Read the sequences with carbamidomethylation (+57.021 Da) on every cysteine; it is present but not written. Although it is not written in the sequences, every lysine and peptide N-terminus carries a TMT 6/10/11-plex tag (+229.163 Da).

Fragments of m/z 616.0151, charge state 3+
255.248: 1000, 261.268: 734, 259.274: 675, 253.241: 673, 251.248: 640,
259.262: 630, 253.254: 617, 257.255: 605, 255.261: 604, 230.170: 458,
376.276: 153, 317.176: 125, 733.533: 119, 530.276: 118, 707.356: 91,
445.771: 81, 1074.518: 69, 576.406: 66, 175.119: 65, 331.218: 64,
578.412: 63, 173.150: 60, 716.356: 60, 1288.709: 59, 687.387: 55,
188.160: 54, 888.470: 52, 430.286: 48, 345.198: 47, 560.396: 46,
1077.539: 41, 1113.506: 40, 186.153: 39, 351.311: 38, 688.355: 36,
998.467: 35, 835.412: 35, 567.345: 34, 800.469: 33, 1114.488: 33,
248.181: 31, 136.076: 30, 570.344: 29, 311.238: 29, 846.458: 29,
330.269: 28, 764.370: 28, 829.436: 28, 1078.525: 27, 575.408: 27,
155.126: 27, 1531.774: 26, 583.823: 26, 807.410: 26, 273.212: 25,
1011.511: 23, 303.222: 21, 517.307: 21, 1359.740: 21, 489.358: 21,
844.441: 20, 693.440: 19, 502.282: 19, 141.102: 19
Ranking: {"TNFDGAYN[Deamidated]KK": 0.85}
Elemental formula: C75[13C]12H135N16[15N]3O24
Mass error: -0.3 ppm
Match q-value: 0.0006
Observed mass: 1845.023 Da
Order not fixed by the main ion series: N2-D4, Y7-N8
Labelled peaks: Imm-Y (136.076); whole tag (230.170); a1 (303.222); b1 (331.218); y1 (376.276); y6++ (570.344); b4 (707.356); y2 (733.533); b5 (764.370); b6 (835.412); b8 (1113.506)

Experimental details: The sample derives from Mytilus galloprovincialis. Conditions of this sample: material: oocytes; multiplexed conditions: seawater control, DMSO 1.5 M, ethylene glycol 1.5 M, each cryoprotectant with flash freezing or monitored slow freezing; fraction: 4. The enzyme used for digestion was trypsin. Spectrometer: LTQ Orbitrap Elite.